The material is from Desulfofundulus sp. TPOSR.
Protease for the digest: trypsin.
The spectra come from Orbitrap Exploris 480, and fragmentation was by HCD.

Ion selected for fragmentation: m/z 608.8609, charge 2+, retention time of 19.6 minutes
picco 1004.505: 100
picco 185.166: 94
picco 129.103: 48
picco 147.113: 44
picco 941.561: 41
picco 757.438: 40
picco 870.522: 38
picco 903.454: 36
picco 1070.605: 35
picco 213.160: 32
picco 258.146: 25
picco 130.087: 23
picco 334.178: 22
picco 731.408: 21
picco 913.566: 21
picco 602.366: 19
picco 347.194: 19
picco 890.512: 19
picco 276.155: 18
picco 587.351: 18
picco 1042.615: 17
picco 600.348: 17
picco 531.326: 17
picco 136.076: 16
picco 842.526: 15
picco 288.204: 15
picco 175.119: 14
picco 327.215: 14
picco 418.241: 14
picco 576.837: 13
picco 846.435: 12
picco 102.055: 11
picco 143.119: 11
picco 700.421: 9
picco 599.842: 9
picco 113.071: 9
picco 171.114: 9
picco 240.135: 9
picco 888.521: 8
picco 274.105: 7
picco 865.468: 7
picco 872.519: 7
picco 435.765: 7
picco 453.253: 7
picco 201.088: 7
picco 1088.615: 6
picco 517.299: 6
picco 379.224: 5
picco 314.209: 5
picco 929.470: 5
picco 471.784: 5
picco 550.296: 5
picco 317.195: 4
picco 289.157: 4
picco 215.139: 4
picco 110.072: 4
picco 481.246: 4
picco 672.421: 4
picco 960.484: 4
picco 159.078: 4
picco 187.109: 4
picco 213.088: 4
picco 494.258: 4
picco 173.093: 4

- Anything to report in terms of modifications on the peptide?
  No.

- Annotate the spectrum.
  102.055 (Imm-E); 129.103 (y1-H2O); 130.087 (y1-NH3); 136.076 (Imm-Y); 143.119 (a2); 147.113 (y1); 171.114 (b2); 258.146 (y2-H2O); 276.155 (y2); 327.215 (b3); 334.178 (YLG internal); 347.194 (y3); 379.224 (b7²⁺); 435.765 (b8²⁺); 517.299 (y5); 600.348 (precursor-NH3²⁺); 672.421 (a6); 700.421 (b6); 757.438 (b7); 842.526 (a8); 870.522 (b8); 913.566 (a9); 941.561 (b9); 1042.615 (a10); 1070.605 (b10)

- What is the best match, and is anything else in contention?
  AVRPYLGLAEK
Probability: 0.99

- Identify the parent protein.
  D-3-phosphoglycerate dehydrogenase (GFC01_12310, A0A6N7ISH2, Desulfofundulus thermobenzoicus), residues 324 to 334 (not unique: other genes encoding it, 1).

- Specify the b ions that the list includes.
  b2, b3, b6, b7, b8, b9 and b10.